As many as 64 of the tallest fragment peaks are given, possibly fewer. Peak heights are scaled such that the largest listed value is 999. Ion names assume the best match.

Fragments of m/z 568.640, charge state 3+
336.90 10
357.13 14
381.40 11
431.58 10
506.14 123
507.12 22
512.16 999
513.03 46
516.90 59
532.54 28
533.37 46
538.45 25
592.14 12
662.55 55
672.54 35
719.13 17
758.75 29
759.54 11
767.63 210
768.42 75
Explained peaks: 506.14 (y13-H2O(3+)) | 512.16 (y13(3+)) | 516.90 (b9(2+)) | 662.55 (y11(2+)) | 672.54 (y6) | 767.63 (y13(2+))
Best candidate: GLPLFC(+57.02)KDTPDILSK (90%)
Explained intensity: 81%
Observed mass: 1702.898 Da

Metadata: Species of origin: Arabidopsis thaliana. For digestion, trypsin was used. The instrument used was LTQ Orbitrap Velos. Fragment m/z values are accurate only to about 0.5.